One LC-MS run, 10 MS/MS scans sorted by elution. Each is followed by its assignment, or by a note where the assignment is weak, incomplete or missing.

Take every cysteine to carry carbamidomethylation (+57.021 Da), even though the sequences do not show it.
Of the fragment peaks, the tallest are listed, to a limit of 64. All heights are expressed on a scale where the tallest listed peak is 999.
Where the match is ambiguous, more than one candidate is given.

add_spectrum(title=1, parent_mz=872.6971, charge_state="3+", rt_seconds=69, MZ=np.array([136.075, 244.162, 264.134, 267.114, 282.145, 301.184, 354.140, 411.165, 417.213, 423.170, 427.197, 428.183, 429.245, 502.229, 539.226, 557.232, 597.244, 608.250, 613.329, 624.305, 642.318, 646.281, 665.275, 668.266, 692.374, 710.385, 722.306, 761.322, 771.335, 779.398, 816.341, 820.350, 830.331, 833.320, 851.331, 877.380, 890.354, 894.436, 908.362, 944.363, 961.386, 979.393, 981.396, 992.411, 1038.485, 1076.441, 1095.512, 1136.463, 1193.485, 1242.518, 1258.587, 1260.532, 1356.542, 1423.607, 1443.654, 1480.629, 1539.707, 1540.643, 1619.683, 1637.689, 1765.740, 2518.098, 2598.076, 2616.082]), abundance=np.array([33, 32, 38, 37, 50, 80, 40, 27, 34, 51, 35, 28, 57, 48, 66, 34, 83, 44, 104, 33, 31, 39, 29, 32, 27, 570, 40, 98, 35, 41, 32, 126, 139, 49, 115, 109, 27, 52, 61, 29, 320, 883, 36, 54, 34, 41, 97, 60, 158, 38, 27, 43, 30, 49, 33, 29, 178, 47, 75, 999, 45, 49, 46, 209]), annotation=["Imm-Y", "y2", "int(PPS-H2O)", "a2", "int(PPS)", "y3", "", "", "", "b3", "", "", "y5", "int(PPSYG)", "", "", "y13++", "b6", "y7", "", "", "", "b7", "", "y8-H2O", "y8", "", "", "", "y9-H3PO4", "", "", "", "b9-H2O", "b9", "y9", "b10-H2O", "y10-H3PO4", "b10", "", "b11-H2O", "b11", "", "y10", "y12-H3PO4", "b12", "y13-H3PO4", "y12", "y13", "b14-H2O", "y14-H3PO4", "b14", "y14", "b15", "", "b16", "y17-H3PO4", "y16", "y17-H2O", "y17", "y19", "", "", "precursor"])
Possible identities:
- MYQGGAGGEGAPPSYGGSDS[+79.9663]PPSGAGPK (99%)

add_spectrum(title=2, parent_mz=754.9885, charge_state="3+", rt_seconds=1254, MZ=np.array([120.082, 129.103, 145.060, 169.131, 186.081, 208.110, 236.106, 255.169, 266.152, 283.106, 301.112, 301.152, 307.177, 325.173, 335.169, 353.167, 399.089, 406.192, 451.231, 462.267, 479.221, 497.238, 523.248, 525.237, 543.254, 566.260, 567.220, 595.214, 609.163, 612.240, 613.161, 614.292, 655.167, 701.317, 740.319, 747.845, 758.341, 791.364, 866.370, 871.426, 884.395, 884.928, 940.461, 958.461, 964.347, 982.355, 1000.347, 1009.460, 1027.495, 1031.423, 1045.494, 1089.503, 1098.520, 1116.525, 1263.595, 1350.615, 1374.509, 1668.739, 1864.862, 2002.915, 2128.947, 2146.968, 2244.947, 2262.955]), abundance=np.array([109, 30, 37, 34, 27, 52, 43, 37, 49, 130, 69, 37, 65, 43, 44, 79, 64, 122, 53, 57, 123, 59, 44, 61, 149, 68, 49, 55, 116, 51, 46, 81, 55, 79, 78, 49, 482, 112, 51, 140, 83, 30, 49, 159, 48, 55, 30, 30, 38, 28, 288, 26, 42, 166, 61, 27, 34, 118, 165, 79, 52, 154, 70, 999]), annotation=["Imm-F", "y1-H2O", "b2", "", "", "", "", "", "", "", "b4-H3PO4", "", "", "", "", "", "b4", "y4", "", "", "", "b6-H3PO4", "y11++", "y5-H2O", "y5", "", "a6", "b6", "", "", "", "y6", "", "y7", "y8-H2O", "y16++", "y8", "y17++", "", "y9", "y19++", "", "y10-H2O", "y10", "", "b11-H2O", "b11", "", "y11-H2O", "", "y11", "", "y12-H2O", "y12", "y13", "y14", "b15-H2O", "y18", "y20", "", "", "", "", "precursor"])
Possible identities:
- SGSS[+79.9663]PVSSGSSFASSLGSAHGSDK (70%)
- SGS[+79.9663]SPVSSGSSFASSLGSAHGSDK (25%)
Localization is not certain.

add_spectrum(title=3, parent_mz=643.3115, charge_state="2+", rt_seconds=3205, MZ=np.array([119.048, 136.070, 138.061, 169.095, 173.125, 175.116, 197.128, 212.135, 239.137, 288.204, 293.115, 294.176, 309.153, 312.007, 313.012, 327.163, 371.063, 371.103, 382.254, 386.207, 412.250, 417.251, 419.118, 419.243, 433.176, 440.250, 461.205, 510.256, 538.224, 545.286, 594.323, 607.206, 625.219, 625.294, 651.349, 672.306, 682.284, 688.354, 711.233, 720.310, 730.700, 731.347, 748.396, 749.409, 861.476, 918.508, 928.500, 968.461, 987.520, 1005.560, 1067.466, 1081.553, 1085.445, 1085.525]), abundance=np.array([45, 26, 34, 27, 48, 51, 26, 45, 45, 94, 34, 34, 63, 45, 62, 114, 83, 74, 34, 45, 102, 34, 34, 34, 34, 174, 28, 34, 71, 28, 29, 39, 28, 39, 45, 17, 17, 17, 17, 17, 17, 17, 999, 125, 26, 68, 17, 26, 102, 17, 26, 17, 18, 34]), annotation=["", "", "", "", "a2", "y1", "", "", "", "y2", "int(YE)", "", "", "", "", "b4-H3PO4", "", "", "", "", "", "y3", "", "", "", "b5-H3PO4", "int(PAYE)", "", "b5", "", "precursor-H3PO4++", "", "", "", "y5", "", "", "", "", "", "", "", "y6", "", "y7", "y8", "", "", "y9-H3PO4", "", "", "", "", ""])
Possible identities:
- SIS[+79.9663]GLPAYEIR (75%)
- S[+79.9663]ISGLPAYEIR (20%)
Localization is not certain.

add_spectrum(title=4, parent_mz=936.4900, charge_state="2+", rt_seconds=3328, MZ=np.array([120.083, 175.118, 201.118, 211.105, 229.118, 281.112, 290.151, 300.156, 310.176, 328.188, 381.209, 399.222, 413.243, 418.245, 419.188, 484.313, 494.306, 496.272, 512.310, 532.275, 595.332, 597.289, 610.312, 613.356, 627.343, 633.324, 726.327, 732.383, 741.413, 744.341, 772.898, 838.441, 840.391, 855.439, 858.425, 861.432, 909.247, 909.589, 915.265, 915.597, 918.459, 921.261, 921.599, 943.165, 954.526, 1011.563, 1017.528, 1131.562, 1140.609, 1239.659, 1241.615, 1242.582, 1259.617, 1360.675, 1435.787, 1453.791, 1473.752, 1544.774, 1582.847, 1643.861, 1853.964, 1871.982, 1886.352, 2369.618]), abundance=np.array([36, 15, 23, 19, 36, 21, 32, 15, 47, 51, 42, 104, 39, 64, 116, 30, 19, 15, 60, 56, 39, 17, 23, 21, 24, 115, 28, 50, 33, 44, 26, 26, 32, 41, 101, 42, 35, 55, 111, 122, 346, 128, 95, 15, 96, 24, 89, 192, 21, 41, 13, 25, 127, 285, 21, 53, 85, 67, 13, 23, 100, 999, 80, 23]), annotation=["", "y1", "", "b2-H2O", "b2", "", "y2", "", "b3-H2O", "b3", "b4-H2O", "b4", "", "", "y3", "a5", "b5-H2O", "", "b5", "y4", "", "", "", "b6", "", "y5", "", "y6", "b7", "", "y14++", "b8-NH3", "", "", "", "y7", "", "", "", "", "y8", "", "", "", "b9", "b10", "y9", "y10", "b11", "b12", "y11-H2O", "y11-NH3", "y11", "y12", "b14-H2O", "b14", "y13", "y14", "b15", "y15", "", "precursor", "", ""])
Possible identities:
- EVVALTQNVGEVTIEDR (99%)

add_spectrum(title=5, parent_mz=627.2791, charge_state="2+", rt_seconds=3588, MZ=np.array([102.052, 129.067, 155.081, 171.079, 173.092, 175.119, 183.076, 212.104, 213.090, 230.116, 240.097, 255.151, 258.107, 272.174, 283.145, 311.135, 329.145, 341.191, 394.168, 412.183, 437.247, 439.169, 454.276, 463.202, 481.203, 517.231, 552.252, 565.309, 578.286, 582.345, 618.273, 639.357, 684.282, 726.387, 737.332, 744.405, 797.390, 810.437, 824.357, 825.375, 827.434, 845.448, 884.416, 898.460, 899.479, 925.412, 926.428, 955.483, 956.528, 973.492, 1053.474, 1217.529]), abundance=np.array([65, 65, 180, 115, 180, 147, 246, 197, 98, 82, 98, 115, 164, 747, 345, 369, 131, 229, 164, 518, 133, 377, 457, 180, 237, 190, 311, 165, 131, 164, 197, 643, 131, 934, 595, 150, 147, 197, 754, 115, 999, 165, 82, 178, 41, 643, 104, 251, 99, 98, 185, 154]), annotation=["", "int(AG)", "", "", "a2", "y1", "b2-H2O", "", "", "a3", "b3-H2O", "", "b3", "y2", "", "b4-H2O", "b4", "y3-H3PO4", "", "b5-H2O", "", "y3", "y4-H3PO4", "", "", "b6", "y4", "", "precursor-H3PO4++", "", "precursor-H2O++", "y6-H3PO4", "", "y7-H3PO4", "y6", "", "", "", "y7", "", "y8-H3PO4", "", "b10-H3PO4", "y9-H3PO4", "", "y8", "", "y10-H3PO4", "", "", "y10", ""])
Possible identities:
- EAGATSGQLS[+79.9663]PR (99%)

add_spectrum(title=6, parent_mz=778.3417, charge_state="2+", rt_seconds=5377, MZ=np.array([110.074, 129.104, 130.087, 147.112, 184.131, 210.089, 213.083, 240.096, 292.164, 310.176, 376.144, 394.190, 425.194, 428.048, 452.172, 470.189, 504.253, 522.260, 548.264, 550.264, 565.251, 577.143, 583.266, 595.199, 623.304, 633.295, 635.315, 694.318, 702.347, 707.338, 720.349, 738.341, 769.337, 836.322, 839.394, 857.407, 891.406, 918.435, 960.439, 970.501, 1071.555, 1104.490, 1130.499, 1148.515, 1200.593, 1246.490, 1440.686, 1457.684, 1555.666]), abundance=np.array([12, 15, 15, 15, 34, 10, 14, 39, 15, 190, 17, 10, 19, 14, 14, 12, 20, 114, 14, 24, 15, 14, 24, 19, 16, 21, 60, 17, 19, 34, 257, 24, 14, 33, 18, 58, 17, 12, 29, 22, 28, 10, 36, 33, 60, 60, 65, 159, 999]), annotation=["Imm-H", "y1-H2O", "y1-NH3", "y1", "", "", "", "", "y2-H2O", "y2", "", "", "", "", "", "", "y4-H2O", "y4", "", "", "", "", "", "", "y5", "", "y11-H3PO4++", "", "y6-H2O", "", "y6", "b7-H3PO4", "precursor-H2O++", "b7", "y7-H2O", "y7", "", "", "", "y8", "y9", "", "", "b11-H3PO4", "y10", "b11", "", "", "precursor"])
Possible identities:
- STS[+79.9663]ETIHPTPDYK (60%)
- S[+79.9663]TSETIHPTPDYK (25%)
- another sequence or form (15%)
Localization is not certain.

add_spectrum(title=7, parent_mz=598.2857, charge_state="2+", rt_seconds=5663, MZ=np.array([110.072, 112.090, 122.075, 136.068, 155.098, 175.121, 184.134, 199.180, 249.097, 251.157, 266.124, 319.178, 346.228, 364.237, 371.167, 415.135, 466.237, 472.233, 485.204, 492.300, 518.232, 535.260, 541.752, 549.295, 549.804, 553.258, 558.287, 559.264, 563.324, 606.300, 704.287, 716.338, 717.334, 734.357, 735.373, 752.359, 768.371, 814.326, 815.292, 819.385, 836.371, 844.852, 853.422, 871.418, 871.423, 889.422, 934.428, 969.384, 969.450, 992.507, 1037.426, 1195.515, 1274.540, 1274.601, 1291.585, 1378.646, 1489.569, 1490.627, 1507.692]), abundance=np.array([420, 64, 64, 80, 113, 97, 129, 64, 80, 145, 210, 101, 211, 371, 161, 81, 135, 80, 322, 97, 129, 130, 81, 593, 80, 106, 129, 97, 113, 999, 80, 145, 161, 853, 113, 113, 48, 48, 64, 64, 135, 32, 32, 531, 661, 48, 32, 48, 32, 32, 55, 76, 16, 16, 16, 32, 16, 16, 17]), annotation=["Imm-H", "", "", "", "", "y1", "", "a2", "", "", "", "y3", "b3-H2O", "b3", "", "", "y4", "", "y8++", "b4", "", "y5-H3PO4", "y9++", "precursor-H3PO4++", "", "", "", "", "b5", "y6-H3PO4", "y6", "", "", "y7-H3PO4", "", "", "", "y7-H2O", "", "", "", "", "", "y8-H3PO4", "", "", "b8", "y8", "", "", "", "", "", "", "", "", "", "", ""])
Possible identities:
- LLHQAS[+79.9663]FGSR (99%)

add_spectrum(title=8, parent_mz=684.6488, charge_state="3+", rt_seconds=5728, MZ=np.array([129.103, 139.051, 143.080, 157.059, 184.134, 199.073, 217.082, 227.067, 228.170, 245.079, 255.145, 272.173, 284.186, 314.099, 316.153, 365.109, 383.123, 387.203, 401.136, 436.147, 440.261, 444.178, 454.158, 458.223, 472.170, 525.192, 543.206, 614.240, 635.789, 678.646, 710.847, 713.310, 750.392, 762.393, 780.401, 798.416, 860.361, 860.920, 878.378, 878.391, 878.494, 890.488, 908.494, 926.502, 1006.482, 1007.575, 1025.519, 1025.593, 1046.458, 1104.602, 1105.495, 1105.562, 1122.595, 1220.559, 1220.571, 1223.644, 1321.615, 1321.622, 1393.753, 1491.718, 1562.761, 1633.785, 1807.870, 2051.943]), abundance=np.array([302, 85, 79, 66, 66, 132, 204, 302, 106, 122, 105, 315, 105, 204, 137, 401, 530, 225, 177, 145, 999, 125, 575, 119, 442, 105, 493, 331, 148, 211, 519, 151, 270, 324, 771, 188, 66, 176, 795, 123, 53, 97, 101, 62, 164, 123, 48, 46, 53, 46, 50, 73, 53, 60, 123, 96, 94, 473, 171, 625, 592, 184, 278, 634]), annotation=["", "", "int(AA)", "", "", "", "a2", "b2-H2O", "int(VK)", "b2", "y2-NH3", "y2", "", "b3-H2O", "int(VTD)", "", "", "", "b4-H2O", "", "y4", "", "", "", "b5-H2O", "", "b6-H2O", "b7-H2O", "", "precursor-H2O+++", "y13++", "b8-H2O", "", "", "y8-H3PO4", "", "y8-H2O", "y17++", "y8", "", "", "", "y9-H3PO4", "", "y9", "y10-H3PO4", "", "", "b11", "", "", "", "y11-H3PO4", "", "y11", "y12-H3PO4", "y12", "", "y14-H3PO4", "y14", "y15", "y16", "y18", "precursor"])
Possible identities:
- EDSSAAAVTDVKPSS[+79.9663]SPAPR (45%)
- EDSSAAAVTDVKPSSS[+79.9663]PAPR (40%)
- EDSSAAAVTDVKPS[+79.9663]SSPAPR (10%)
Localization is not certain.

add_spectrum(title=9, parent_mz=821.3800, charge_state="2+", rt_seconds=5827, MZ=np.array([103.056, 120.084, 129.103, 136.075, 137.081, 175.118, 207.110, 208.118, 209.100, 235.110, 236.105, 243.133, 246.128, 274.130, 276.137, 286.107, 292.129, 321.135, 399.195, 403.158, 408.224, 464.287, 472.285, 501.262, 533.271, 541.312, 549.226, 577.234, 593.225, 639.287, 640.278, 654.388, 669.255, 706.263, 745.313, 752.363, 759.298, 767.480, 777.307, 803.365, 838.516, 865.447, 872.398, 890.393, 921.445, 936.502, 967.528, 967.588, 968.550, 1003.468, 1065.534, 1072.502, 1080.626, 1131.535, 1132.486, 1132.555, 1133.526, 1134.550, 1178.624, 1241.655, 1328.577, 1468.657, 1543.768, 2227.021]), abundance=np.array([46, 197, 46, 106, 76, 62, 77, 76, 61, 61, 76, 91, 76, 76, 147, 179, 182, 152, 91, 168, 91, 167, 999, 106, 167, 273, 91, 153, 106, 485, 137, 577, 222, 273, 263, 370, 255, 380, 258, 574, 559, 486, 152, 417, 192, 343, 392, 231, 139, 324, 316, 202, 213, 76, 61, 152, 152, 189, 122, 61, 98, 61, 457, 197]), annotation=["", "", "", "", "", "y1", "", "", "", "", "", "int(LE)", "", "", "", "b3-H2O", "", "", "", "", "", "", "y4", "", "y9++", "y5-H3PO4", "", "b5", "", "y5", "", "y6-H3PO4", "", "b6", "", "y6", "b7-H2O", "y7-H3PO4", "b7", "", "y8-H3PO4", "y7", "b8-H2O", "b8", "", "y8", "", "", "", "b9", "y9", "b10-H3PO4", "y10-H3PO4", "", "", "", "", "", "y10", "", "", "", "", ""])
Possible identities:
- SSECLEALLS[+79.9663]PSIR (98%)

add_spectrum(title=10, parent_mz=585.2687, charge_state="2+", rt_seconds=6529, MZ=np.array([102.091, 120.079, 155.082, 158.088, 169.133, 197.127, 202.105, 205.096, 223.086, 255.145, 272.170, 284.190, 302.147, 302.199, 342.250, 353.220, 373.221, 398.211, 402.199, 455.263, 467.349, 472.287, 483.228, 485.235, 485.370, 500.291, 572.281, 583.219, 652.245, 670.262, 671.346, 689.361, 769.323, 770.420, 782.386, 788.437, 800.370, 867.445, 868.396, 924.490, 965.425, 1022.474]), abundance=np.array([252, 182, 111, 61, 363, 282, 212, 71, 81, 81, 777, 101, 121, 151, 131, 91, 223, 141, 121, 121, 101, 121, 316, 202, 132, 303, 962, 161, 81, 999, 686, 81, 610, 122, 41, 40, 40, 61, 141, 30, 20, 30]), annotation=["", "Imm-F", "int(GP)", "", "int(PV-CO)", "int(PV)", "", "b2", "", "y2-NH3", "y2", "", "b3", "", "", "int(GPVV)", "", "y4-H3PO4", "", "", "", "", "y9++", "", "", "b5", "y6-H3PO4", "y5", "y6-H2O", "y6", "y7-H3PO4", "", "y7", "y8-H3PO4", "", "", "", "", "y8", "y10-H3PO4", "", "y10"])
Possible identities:
- FGPVVSSGS[+79.9663]PR (99%)

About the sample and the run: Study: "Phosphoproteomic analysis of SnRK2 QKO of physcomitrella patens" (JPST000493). Sample details: organism: Physcomitrella patens. Digestion was done with trypsin. Run on TripleTOF 5600.